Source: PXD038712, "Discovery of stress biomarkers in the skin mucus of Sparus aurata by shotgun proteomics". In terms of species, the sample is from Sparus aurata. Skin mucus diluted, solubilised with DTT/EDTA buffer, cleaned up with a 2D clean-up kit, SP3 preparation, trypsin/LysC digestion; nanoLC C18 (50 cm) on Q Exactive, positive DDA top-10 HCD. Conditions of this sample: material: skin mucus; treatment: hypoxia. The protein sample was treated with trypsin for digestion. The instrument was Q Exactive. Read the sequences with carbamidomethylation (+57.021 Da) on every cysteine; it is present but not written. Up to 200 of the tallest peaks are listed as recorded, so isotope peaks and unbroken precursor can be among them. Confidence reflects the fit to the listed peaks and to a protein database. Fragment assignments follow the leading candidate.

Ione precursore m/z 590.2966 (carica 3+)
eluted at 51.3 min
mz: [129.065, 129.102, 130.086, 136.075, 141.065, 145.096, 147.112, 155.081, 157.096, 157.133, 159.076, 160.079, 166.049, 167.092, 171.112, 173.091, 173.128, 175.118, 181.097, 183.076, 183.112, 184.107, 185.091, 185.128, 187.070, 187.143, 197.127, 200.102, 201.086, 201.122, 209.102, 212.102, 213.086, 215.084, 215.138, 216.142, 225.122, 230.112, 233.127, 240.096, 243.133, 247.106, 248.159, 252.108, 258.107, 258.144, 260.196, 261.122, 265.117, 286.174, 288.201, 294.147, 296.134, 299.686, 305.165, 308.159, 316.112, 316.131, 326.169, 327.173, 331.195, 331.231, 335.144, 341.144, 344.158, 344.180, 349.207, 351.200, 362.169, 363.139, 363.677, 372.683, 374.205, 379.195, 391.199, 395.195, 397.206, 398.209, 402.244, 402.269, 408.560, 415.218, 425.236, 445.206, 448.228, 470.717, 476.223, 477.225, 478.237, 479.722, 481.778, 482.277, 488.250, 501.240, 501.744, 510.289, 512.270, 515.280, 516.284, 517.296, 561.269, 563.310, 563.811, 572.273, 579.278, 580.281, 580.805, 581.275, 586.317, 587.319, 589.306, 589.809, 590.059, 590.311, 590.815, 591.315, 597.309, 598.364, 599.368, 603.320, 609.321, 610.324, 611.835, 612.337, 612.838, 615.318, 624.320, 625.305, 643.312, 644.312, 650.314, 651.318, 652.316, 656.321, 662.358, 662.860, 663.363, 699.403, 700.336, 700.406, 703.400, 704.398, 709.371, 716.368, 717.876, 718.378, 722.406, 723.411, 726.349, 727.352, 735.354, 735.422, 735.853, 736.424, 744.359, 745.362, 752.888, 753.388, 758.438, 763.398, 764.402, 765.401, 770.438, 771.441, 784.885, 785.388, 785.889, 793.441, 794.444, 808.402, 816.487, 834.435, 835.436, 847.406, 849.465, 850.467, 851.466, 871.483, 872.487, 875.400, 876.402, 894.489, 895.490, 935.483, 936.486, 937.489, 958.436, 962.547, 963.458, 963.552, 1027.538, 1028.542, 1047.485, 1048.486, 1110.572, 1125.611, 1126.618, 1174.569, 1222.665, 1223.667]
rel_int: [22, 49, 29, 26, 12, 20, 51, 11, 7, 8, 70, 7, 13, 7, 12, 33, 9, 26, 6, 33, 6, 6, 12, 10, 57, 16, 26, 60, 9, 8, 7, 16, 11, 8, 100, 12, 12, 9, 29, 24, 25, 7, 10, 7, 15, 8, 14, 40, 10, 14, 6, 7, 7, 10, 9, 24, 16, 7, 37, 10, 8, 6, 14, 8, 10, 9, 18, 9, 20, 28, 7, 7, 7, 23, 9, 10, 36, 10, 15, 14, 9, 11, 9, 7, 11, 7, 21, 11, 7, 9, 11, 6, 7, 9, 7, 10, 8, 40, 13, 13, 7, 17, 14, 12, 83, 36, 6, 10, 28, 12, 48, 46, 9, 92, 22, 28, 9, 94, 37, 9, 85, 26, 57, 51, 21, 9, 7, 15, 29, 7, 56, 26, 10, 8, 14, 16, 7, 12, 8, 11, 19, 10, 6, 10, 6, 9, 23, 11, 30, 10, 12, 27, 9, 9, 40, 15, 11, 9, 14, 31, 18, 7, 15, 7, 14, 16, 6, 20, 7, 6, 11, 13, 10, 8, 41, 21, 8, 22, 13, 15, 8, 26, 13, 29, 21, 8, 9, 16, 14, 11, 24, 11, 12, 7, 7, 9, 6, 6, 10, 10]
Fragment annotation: y1 +K at 147.112; y2 +T at 248.159; y3 +T at 349.207; y4 +Y at 512.270; y5 +P at 609.321; y5²⁺ at 305.165; y6 +L at 722.406; y7 +A at 793.441; y8 +T at 894.489; b5 at 572.273; b6 +A at 643.312; b7 +T at 744.359; b7²⁺ at 372.683; b8 +M at 875.400; b10 +TA at 1047.485; y1-H2O at 129.102; y1-NH3 at 130.086; y3-H2O at 331.195; b6-H2O at 625.305; b7-H2O at 726.349; b7-H2O²⁺ at 363.677; b9-H2O at 958.436; b9-H2O²⁺ at 479.722; a6 at 615.318; a7 at 716.368; a8 at 847.406; imm. Y at 136.075; y5 isotope at 610.324; b6 isotope at 644.312; y6 isotope at 723.411; b7-H2O isotope at 727.352; b7 isotope at 745.362; y7 isotope at 794.444; b8 isotope at 876.402; y8 isotope at 895.490; b10 isotope at 1048.486
Assignment: ERQASATMTALPYTTK (good, 90%)
Modifications: none; Formula: C75H125N21O26S; Calculated monoisotopic mass: 1767.8825 Da; Precursor error: -8.2 ppm; Intensity explained: 19%